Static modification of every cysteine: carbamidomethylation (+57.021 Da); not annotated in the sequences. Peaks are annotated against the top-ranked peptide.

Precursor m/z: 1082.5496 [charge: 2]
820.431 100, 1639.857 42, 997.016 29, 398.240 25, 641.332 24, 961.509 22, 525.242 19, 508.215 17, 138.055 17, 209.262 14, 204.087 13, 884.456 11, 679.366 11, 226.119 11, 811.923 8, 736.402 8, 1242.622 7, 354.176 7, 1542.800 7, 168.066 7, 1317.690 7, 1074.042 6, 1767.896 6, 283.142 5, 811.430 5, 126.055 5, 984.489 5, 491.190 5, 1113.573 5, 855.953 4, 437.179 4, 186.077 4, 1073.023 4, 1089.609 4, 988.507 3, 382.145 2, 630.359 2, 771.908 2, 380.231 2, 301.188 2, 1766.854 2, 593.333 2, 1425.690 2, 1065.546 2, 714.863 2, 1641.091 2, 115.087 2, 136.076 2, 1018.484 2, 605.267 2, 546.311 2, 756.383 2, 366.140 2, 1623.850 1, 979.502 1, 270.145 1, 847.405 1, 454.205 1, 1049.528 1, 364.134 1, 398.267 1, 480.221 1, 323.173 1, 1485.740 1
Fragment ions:
y3 301.188
y4 398.240
y8 736.402
y10 961.509
y11 1089.609
y14 1317.690
y16 1542.800
y16++ 771.908
y17 1639.857
y17++ 820.431
y18++ 855.953
y19 1767.896
y19++ 884.456
y21++ 997.016
b5 454.205
b6 525.242
b9 847.405
b15++ 714.863
b16 1485.740
b19 1766.854
y4-H2O 380.231
y17-H2O++ 811.430
y17-NH3++ 811.923
y21-NH3++ 988.507
b5-NH3 437.179
b6-NH3 508.215
b7-NH3 605.267
parent-NH3++ 1074.042
int PQ 226.119
int PQG 283.142
int PPQ 323.173
int PQGA 354.176
Putative peptide: GNPQGAPPQGGNKPQGPPSPPGK
Estimated probability: 99%
Precursor error: +1.2 ppm
Bond coverage: 12 of 22
From protein: Basic salivary proline-rich protein 2 (PRB2, P02812)
Position in protein: 34-56
Species: Homo sapiens
Stretches of unproven order: G1-N2, P3-Q4, P8-Q9, G10-N12, P14-Q15, P17-S19, P21-K23

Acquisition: Species of origin: Homo sapiens. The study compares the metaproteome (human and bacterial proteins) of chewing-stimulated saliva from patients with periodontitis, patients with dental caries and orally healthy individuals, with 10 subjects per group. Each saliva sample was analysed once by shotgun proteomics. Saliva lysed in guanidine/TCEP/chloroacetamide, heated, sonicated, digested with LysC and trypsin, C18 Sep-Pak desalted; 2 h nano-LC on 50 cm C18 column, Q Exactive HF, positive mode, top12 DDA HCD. Conditions of this sample: material: stimulated saliva; extract: LysC and trypsin digest; method: nano-LC C18 reversed phase, Q Exactive HF, top12 DDA HCD. Fragment ions were generated by HCD.